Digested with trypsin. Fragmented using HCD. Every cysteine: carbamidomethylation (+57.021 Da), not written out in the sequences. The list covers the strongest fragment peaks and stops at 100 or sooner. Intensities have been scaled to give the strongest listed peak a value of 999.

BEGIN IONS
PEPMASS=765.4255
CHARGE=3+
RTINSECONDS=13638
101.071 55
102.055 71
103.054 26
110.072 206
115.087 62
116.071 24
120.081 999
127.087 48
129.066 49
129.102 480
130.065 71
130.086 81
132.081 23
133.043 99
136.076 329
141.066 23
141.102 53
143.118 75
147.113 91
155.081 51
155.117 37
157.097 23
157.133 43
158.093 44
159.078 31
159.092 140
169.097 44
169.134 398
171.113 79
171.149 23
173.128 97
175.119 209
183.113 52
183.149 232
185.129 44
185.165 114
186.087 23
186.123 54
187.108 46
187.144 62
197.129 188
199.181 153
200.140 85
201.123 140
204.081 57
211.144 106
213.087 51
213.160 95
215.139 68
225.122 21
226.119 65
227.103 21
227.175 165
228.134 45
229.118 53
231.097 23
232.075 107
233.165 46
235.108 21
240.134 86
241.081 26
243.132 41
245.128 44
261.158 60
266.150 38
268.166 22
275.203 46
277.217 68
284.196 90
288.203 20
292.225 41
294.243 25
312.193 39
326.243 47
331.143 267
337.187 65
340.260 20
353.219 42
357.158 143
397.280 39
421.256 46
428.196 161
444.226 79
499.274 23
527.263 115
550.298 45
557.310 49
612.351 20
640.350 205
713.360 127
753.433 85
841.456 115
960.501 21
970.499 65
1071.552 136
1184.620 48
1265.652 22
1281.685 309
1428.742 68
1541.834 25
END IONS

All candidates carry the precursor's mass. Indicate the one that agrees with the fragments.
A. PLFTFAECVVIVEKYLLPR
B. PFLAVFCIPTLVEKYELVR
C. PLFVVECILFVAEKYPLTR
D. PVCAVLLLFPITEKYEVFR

Answer: D
Matching b and y ions: 2 for A, 2 for B, 3 for C and 17 for D.

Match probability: 99%
Fragment assignments:
  120.08 imm F
  169.13 a2
  136.08 imm Y
  1281.69 y10
  331.14 internal VCA
  183.15 internal PI-CO
  175.12 y1
  640.35 b6
  197.13 b2
  227.18 internal LL
  428.20 b4
  199.18 internal LL-CO
  357.16 b3
  201.12 internal EV-CO
  1071.55 y8
  713.36 y5
  527.26 b5
  841.46 y6
  185.17 internal VL-CO
  232.08 internal CA
  211.14 internal PI
  133.04 imm C(cam)
  213.16 internal VL
  284.20 internal AVL
  753.43 b7
  171.11 internal AV
  444.23 internal CAVL
  143.12 internal AV-CO
  102.06 imm E
  1428.74 y11
  215.14 internal IT
  970.50 y7
  187.14 internal IT-CO
  261.16 internal LF
  204.08 internal CA-CO
  229.12 internal EV
  213.09 internal TE-H2O
  1184.62 y9
  326.24 internal VLL
  233.17 internal LF-CO
  421.26 y3
  550.30 y4
  245.13 internal FP
  158.09 y1-NH3
  312.19 internal PIT
  397.28 internal AVLL
  1541.83 y12
  231.10 internal TE
  612.35 a6
  340.26 internal LLL